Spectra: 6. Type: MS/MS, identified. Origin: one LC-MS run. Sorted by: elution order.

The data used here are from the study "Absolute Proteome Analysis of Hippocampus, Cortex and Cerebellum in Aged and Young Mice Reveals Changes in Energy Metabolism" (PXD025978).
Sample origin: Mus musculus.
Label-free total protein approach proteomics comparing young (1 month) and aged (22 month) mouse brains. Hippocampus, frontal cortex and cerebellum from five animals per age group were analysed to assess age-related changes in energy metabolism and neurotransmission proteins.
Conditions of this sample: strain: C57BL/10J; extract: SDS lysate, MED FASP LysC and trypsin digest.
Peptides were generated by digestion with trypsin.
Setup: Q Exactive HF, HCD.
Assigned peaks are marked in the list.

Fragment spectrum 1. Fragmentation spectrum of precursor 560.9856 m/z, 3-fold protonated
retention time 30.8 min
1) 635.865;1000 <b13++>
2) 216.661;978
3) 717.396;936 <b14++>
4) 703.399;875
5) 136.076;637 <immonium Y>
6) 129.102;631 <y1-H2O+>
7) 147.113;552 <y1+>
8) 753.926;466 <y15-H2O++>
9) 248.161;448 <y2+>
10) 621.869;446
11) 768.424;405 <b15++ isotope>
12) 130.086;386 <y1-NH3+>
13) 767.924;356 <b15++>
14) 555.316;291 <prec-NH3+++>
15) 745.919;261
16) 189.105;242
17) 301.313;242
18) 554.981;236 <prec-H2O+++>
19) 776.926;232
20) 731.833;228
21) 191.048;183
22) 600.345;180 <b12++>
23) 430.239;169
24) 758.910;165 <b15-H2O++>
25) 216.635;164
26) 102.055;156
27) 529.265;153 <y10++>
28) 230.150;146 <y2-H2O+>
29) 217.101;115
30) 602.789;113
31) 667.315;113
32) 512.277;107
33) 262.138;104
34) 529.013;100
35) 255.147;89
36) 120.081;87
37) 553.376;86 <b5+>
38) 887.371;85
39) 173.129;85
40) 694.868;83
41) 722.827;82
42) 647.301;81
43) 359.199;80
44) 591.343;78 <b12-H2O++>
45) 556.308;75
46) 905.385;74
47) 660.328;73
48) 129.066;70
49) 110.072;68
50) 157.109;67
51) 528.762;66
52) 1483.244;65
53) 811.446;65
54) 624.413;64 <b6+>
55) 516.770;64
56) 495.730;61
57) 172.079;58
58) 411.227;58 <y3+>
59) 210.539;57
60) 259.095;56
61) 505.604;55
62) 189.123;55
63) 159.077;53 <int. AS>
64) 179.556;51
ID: RALIVASRGSTSAYTK (confidence 90%)
Intensity explained: 53% | Neutral mass: 1679.935 Da | Residues whose order the peaks leave open: R1-V5, S7-S12

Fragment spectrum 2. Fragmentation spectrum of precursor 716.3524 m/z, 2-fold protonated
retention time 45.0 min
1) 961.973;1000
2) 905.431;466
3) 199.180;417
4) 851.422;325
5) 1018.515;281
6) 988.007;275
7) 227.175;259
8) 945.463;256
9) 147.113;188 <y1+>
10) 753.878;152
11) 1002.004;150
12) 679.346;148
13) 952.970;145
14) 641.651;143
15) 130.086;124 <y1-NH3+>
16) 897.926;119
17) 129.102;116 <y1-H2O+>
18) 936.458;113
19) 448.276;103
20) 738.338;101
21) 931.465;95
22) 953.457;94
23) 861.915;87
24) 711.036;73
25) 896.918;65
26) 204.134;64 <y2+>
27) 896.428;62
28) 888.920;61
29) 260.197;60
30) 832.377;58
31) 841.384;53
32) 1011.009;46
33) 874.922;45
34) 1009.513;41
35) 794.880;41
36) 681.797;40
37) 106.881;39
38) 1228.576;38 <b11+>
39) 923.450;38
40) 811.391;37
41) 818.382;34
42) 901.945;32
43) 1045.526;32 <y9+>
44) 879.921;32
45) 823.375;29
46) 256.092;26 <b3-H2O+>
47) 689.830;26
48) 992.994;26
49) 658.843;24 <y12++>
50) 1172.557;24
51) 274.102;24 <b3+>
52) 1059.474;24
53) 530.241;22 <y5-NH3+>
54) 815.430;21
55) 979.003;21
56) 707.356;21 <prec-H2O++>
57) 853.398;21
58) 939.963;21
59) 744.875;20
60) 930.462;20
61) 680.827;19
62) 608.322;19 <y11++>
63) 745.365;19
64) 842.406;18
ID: DTGIQVDRDLDGK (confidence 90%)
Intensity explained: 11% | Neutral mass: 1430.690 Da | Residues whose order the peaks leave open: Q5-D11

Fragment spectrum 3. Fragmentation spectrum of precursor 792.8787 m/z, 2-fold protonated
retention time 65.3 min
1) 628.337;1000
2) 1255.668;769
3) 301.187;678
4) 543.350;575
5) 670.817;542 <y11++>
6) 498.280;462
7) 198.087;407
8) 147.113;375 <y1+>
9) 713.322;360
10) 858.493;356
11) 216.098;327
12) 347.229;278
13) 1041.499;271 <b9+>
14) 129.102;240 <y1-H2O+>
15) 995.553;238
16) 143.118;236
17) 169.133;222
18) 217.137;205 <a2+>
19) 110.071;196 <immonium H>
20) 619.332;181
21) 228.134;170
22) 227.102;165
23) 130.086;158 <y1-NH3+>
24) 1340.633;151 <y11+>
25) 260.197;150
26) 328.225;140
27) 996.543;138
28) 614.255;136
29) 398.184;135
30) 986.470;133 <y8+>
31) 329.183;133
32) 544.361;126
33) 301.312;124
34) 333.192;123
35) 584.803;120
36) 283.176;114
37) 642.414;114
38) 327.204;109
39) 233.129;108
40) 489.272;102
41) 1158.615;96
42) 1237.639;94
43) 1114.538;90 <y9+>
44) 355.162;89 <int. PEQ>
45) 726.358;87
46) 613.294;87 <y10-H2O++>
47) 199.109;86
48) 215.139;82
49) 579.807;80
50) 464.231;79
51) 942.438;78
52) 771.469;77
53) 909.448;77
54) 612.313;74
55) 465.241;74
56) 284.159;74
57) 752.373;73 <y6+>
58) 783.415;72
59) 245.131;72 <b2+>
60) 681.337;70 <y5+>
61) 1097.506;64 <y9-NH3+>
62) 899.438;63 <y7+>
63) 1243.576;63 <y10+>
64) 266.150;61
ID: LMPEQSFAHSFYK (confidence 99%)
Intensity explained: 24% | Neutral mass: 1583.743 Da | Residues whose order the peaks leave open: L1-M2, S10-Y12

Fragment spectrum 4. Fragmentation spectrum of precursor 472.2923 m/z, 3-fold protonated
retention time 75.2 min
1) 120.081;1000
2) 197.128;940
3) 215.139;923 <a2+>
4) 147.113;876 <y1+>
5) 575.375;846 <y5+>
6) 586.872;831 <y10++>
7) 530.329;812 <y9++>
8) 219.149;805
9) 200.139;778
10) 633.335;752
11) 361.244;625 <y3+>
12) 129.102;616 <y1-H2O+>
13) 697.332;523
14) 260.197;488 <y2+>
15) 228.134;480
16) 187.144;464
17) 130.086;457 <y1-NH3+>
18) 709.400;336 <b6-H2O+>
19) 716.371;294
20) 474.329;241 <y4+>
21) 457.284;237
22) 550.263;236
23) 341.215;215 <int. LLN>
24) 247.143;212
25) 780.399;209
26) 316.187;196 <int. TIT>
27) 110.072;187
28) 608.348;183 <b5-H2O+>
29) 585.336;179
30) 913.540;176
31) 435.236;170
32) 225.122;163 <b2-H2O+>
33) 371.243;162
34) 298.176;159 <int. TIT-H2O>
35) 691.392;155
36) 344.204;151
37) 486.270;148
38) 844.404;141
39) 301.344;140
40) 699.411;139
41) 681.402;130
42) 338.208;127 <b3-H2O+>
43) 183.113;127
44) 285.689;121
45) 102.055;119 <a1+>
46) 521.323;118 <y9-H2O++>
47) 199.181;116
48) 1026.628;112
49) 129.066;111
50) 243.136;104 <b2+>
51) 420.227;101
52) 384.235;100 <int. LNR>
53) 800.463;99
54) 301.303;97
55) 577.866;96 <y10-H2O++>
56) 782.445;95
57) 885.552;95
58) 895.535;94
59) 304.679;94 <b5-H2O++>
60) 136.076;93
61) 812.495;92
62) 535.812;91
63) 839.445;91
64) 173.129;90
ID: ELLNRTITITLK (confidence 99%)
Intensity explained: 46% | Neutral mass: 1413.855 Da | Residues whose order the peaks leave open: E1-L2, N4-I7

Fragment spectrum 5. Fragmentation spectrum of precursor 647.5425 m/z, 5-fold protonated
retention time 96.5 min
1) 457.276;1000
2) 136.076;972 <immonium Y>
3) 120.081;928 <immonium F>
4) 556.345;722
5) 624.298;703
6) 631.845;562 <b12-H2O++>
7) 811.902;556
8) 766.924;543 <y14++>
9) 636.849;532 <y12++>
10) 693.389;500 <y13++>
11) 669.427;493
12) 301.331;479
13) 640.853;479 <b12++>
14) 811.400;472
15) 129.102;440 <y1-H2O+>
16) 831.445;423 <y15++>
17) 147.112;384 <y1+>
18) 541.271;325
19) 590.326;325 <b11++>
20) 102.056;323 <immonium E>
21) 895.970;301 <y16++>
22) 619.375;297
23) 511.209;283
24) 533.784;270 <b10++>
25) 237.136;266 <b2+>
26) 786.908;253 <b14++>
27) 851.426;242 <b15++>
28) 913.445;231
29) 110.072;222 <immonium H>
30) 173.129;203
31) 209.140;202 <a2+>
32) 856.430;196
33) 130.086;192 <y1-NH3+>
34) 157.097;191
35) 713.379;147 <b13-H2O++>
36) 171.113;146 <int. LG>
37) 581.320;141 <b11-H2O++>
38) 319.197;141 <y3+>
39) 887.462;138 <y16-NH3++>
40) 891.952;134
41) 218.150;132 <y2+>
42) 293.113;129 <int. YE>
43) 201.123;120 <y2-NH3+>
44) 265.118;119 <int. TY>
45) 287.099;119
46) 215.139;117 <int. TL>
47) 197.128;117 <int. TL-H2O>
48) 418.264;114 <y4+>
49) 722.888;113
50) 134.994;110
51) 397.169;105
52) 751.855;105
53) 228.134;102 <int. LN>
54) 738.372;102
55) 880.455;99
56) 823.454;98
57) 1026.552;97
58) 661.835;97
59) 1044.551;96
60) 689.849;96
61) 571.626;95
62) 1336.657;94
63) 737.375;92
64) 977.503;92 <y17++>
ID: HVTLVRESGSLTYEEFLGRVAELNDVTAK (confidence 90%)
Intensity explained: 56% | Neutral mass: 3232.676 Da | Residues whose order the peaks leave open: H1-V2, T3-S10, G18-D25

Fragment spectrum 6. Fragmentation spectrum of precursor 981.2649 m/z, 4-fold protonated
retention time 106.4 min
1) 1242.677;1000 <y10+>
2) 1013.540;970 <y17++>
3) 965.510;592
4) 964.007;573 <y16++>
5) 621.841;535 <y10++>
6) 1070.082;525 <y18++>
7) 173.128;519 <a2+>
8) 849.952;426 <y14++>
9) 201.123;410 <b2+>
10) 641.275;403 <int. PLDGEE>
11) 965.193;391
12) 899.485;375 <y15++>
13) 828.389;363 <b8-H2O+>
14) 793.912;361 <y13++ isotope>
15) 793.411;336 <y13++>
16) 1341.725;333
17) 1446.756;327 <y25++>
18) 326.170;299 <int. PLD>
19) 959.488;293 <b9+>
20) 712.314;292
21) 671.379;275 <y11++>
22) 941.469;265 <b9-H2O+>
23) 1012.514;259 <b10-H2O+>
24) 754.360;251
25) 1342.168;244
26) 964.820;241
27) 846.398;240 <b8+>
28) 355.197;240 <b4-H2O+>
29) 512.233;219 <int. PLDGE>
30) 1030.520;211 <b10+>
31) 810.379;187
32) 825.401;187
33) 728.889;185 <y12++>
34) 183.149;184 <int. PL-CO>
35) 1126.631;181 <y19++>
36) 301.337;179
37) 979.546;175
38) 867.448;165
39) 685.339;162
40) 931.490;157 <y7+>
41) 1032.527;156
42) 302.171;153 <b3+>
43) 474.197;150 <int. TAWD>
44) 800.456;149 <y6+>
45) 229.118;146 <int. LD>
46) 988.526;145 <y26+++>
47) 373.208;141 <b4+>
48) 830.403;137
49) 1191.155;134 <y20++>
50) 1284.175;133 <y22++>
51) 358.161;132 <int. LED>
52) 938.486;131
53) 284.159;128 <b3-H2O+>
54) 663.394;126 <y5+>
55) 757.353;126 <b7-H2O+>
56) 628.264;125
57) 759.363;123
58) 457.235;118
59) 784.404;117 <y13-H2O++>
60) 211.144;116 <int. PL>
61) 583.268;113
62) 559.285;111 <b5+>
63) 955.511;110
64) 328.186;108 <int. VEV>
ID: TVTAWDTAIAPLDGEELIVEVLEDVPLTMHNFVRK (confidence 99%)
Intensity explained: 74% | Neutral mass: 3921.030 Da | Residues whose order the peaks leave open: T1-V2, D6-A8, P11-D13, G14-E15, P26-T28, N31-K35